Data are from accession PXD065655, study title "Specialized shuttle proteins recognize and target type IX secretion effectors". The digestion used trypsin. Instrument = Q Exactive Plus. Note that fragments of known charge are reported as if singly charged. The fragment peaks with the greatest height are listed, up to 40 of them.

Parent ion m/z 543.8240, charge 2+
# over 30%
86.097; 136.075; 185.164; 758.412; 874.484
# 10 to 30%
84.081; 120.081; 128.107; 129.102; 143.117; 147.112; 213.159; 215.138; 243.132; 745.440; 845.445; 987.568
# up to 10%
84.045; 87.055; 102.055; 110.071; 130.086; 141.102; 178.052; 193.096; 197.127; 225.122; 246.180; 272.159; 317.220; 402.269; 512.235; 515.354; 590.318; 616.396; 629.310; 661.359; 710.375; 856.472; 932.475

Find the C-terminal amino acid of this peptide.
Lysine, K.

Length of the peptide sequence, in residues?
The peptide is 10 residues long.

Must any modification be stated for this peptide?
No reportable modification.

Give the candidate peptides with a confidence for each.
VIEETLGVVK (99%)

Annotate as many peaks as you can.
mz,ion
147.112,y1
246.180,y2
402.269,y4
515.354,y5
616.396,y6
745.440,y7
874.484,y8
987.568,y9
213.159,b2
129.102,y1-H2O
130.086,y1-NH3
856.472,y8-H2O
185.164,a2
197.127,internal-TL-H2O
215.138,internal-TL
225.122,internal-IE-H2O
243.132,internal-IE
272.159,internal-TLG
84.045,immonium E-H2O
84.081,immonium K-NH3
86.097,immonium L/I
102.055,immonium E